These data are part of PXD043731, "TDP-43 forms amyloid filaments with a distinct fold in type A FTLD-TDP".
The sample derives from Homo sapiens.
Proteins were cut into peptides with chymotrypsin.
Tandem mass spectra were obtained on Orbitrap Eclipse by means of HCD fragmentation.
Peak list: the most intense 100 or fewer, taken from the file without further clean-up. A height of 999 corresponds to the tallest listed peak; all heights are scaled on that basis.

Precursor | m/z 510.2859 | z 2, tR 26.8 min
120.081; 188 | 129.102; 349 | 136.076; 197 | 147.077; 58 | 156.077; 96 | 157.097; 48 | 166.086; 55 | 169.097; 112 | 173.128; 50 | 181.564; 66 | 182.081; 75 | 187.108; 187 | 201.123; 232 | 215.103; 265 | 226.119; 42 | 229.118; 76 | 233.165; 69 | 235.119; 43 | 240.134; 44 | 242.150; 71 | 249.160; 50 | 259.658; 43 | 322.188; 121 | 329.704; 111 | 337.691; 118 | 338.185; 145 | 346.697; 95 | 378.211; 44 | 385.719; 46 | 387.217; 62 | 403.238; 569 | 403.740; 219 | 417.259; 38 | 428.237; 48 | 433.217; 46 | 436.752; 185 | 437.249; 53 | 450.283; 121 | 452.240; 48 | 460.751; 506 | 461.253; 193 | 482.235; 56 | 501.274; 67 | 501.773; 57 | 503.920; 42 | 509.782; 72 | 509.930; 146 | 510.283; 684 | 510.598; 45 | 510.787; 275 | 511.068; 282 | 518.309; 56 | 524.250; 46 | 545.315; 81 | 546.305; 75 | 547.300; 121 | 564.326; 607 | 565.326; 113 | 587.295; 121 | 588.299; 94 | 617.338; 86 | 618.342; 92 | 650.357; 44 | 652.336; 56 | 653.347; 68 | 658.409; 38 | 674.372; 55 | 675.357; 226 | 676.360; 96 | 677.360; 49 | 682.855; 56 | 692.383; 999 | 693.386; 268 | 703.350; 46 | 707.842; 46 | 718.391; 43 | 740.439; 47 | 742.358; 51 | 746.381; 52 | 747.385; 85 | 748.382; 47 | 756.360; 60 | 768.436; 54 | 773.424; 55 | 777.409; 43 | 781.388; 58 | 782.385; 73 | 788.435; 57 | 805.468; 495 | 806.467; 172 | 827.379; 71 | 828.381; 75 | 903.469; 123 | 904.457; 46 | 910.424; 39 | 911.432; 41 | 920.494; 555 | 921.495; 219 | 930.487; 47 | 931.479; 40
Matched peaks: [(166.086, "y1"), (322.188, "y2"), (450.283, "y3"), (564.326, "y4"), (692.383, "y5"), (346.697, "y5^2+"), (805.468, "y6"), (403.238, "y6^2+"), (920.494, "y7"), (460.751, "y7^2+"), (215.103, "b2"), (547.300, "y4-17"), (675.357, "y5-17"), (338.185, "y5-17^2+"), (788.435, "y6-17"), (903.469, "y7-17"), (452.240, "y7-17^2+"), (187.108, "a2"), (510.283, "precursor^2+"), (201.123, "internal-DI-28"), (229.118, "internal-DI"), (242.150, "internal-IQ"), (120.081, "imm(F)"), (403.740, "y6^2+ 13C"), (461.253, "y7^2+ 13C"), (510.787, "precursor^2+ 13C"), (565.326, "y4 13C"), (676.360, "y5-17 13C"), (677.360, "y5-17 13C2"), (693.386, "y5 13C"), (806.467, "y6 13C"), (921.495, "y7 13C")]
Top hit: VDIQNKRF
How sure: 99%
Lower-ranked matches: -
Modifications: none; Theoretical neutral mass: 1018.5560 Da; Matched intensity: 62%; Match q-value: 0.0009; Protein's organism: Homo sapiens; Termini: one end was not made by the enzyme; Order not shown by the fragments: none